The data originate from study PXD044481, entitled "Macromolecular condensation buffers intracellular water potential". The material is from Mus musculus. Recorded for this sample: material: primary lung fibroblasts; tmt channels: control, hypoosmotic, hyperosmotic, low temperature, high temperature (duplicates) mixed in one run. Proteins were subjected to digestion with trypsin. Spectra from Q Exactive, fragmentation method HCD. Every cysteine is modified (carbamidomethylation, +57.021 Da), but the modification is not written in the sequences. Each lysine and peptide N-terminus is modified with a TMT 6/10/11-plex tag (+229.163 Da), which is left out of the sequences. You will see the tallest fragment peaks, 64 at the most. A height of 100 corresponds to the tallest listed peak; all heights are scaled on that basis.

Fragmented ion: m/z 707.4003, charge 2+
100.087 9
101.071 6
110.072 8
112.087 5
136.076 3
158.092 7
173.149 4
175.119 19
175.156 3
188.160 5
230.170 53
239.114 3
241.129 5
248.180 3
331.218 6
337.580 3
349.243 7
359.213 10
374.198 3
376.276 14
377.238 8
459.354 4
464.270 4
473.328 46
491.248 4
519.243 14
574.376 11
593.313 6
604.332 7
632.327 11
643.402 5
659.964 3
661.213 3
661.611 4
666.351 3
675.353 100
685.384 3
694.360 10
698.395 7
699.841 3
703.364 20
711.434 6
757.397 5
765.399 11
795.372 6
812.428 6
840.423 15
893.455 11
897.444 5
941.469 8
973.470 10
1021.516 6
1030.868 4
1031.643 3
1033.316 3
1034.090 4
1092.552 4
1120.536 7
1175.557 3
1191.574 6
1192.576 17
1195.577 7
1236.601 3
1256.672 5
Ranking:
1. ECLAHTPK [0.99]
PTMs: only the fixed ones
Chemical formula: C56[13C]8H106N14[15N]2O17S
Error: +0.6 ppm
Intensity explained: 40%
Bond coverage: 7 of 7
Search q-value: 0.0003
Measured neutral mass: 1412.786 Da
Interpreted peaks:
cleaved tag	230.170
y2	473.328
b4	703.364
b5	840.423
y1	376.276
b2	519.243
b3	632.327
y3	574.376
b1	359.213
imm H	110.072
b6	941.469
a3	604.332
parent-H2O++	698.395
a5	812.428
y4	711.434
a1	331.218
a2	491.248